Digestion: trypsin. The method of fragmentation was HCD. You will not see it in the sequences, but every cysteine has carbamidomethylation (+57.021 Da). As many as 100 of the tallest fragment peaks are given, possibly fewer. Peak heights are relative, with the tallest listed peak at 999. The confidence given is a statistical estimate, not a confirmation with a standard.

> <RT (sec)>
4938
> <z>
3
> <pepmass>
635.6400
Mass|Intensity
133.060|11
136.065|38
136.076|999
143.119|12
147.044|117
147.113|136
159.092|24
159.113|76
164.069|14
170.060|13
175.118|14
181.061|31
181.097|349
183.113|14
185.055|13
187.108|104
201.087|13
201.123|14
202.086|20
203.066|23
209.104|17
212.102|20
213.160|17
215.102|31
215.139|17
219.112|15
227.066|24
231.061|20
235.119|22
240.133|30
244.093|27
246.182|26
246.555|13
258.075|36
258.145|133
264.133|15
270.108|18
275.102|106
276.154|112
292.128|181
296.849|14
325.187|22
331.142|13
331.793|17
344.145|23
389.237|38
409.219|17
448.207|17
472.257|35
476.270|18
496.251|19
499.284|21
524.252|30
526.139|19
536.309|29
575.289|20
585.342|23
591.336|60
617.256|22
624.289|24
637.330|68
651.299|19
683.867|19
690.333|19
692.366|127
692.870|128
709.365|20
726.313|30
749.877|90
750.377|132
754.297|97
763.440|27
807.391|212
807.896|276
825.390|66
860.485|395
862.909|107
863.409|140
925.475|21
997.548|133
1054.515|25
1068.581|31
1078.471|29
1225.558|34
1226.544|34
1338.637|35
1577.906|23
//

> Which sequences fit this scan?
1. YQDDN(+0.98)SLAHPNLFIEK - 0.99

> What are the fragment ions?
Y immonium: 136.08
y1: 147.11
int(SL-18): 183.11
int(N(+0.98)S-18): 185.06
int(SL): 201.12
int(N(+0.98)S): 203.07
int(AH): 209.10
int(PN): 212.10
int(DD): 231.06
int(HP): 235.12
int(QD): 244.09
y2-18: 258.15
a2: 264.13
b2-17: 275.10
y2: 276.15
b2: 292.13
int(PNL): 325.19
y3: 389.24
int(SLAH): 409.22
int(PNLF): 472.26
y4: 536.31
int(PNLFI): 585.34
y10^2: 591.34
y12^2: 692.37
y12^2 iso1: 692.87
y13^2: 749.88
y13^2 iso1: 750.38
y6: 763.44
y14^2: 807.39
y14^2 iso1: 807.90
y7: 860.49
y15-17^2: 862.91
y15-17^2 iso1: 863.41
y8: 997.55
y9: 1068.58

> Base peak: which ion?
The peak at m/z 136.076 comes from Y immonium, that is, the immonium ion of tyrosine.